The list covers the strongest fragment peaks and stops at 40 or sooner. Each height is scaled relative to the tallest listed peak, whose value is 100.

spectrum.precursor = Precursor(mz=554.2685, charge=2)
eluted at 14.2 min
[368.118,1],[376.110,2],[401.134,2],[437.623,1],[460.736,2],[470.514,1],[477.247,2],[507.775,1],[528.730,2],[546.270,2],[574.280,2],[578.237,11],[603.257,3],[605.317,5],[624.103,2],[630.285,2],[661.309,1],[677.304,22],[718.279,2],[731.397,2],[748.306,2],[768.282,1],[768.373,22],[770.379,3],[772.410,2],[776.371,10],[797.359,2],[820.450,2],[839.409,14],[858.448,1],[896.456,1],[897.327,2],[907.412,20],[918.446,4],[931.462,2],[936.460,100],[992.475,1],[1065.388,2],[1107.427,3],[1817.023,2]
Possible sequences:
1. TVMVVGGDSDK [probable, 90%]
Elemental formula: C45H78N12O18S
Mass error: -4.8 ppm
Cleavages seen: 4 of 10
Source protein: Cat eye syndrome critical region protein 5 (PDIGIT_LOCUS10813, A0A9W4XMS7)
Residues: 145-155
Measured neutral mass: 1106.522 Da
Order taken from the database: T1-V2, G6-K11
Interpreted peaks:
[368.118,1] (unassigned),[376.110,2] (unassigned),[401.134,2] (unassigned),[437.623,1] (unassigned),[460.736,2] (unassigned),[470.514,1] (unassigned),[477.247,2] (unassigned),[507.775,1] (unassigned),[528.730,2] (unassigned),[546.270,2] (unassigned),[574.280,2] (unassigned),[578.237,11] (y6),[603.257,3] (unassigned),[605.317,5] (unassigned),[624.103,2] (unassigned),[630.285,2] (unassigned),[661.309,1] (unassigned),[677.304,22] (y7),[718.279,2] (unassigned),[731.397,2] (unassigned),[748.306,2] (unassigned),[768.282,1] (unassigned),[768.373,22] (unassigned),[770.379,3] (unassigned),[772.410,2] (unassigned),[776.371,10] (y8),[797.359,2] (unassigned),[820.450,2] (unassigned),[839.409,14] (unassigned),[858.448,1] (unassigned),[896.456,1] (unassigned),[897.327,2] (unassigned),[907.412,20] (y9),[918.446,4] (unassigned),[931.462,2] (unassigned),[936.460,100] (unassigned),[992.475,1] (unassigned),[1065.388,2] (unassigned),[1107.427,3] (unassigned),[1817.023,2] (unassigned)

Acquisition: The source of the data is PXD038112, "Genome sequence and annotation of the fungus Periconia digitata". The material is from Periconia digitata. Recorded for this sample: strain: Y3 (CNCM I-4278); material: mycelium. The peptides result from digestion with trypsin. Acquired on timsTOF Pro.